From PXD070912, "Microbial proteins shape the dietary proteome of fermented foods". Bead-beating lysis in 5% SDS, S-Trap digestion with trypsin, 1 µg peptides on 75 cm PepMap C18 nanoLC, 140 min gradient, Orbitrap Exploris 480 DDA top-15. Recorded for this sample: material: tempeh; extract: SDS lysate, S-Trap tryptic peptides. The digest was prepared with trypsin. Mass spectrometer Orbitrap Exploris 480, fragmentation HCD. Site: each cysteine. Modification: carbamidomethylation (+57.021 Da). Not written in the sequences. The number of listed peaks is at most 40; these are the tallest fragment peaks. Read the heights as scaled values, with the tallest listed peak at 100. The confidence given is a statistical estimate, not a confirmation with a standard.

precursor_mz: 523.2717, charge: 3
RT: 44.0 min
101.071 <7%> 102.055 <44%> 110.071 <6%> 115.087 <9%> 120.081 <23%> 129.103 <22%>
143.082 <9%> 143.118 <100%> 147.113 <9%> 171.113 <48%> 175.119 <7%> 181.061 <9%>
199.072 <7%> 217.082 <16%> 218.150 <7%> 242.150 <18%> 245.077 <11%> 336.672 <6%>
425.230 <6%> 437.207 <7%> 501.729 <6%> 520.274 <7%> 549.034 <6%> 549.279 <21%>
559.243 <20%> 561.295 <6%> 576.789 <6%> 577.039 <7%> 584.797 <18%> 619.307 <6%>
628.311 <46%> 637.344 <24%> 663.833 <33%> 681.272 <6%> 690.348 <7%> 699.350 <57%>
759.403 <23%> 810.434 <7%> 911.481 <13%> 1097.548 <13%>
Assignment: GLAASAGETAKEYTAK, 0.99
Modified residues: none
Elemental formula: C67H110N18O25
Backbone bonds with an ion: 9 of 15
Residues the ladder does not order: G1-L2, G7-E8, A10-T14
Matched peaks: {"147.113": "y1 +K", "218.150": "y2 +A", "810.434": "y7", "911.481": "y8 +T", "1097.548": "y10 +GE", "549.279": "y10(2+)", "584.797": "y11(2+) +A", "628.311": "y12(2+) +S", "663.833": "y13(2+) +A", "699.350": "y14(2+) +A", "171.113": "b2 +GL", "242.150": "b3 +A", "129.103": "y1-H2O", "619.307": "y12-H2O(2+)", "690.348": "y14-H2O(2+)", "143.118": "a2", "115.087": "int AA-CO", "143.082": "int AA", "102.055": "immonium E"}